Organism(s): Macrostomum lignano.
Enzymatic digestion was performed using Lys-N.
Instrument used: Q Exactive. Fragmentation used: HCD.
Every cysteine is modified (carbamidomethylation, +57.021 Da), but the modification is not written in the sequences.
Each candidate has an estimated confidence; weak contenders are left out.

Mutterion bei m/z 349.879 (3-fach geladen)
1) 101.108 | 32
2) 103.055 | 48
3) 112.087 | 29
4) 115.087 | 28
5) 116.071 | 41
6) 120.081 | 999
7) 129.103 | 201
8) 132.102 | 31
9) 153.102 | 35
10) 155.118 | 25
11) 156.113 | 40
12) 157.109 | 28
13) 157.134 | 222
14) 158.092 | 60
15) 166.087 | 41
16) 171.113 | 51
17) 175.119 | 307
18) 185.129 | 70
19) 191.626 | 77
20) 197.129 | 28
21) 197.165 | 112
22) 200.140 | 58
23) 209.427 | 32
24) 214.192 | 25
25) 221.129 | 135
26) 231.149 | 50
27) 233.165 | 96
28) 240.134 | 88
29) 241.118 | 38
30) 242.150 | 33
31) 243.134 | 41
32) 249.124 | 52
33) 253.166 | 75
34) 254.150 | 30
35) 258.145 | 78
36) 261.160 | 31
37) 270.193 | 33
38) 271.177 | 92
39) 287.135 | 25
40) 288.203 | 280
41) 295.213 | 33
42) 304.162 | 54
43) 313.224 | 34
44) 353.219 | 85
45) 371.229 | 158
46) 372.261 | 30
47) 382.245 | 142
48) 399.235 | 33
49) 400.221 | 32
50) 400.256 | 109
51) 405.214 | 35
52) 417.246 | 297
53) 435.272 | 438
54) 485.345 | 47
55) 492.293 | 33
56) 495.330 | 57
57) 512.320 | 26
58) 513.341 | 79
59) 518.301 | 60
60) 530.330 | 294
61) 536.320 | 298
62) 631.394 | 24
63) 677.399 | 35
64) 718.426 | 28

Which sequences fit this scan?
KEIFLREL [high]

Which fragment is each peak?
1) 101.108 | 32 a1
2) 103.055 | 48 none
3) 112.087 | 29 immonium R-NH3
4) 115.087 | 28 none
5) 116.071 | 41 none
6) 120.081 | 999 immonium F
7) 129.103 | 201 none
8) 132.102 | 31 y1
9) 153.102 | 35 none
10) 155.118 | 25 none
11) 156.113 | 40 none
12) 157.109 | 28 none
13) 157.134 | 222 none
14) 158.092 | 60 none
15) 166.087 | 41 none
16) 171.113 | 51 none
17) 175.119 | 307 none
18) 185.129 | 70 none
19) 191.626 | 77 none
20) 197.129 | 28 none
21) 197.165 | 112 none
22) 200.140 | 58 none
23) 209.427 | 32 none
24) 214.192 | 25 none
25) 221.129 | 135 none
26) 231.149 | 50 none
27) 233.165 | 96 none
28) 240.134 | 88 b2-H2O
29) 241.118 | 38 b2-NH3
30) 242.150 | 33 none
31) 243.134 | 41 y2-H2O
32) 249.124 | 52 none
33) 253.166 | 75 none
34) 254.150 | 30 none
35) 258.145 | 78 b2
36) 261.160 | 31 none
37) 270.193 | 33 none
38) 271.177 | 92 none
39) 287.135 | 25 none
40) 288.203 | 280 none
41) 295.213 | 33 none
42) 304.162 | 54 none
43) 313.224 | 34 none
44) 353.219 | 85 b3-H2O
45) 371.229 | 158 b3
46) 372.261 | 30 none
47) 382.245 | 142 none
48) 399.235 | 33 y3-H2O
49) 400.221 | 32 y3-NH3
50) 400.256 | 109 none
51) 405.214 | 35 none
52) 417.246 | 297 y3
53) 435.272 | 438 none
54) 485.345 | 47 none
55) 492.293 | 33 none
56) 495.330 | 57 none
57) 512.320 | 26 y4-H2O
58) 513.341 | 79 none
59) 518.301 | 60 b4
60) 530.330 | 294 y4
61) 536.320 | 298 none
62) 631.394 | 24 none
63) 677.399 | 35 y5
64) 718.426 | 28 none